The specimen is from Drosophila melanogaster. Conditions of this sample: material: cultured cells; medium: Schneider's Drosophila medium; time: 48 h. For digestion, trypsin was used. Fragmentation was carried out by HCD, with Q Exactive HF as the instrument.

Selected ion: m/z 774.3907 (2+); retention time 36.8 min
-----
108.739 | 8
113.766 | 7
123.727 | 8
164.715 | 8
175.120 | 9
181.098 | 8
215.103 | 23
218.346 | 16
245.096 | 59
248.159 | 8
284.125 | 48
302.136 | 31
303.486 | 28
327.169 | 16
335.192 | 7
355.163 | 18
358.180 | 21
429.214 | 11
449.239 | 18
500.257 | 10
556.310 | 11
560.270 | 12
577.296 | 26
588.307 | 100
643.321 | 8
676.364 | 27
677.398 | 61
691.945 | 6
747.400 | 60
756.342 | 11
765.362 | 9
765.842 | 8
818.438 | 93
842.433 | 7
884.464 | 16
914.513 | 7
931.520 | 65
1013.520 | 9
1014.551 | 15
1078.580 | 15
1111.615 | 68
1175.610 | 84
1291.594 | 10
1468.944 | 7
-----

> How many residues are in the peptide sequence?
15 amino acid residues.

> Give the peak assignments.
248.16 = y2, 335.19 = y3, 449.24 = y4, 577.30 = y5, 676.36 = y6, 747.40 = y7, 818.44 = y8, 931.52 = y9, 1175.61 = y11, 588.31 = y11++, 215.10 = b2, 302.14 = b3, 560.27 = y5-NH3, 1111.62 = y11-CH4SO, 556.31 = y11-CH4SO++, 284.13 = b3-H2O, 355.16 = b4-H2O, 245.10 = internal PM[+15.9949], 358.18 = internal PM[+15.9949]L, 500.26 = internal PM[+15.9949]LAA

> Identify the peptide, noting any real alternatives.
VDSAPM[+15.9949]LAAVQNSTK
Estimated confidence: almost certain, 99%

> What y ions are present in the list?
y2, y3, y4, y5, y6, y7, y8, y9 and y11.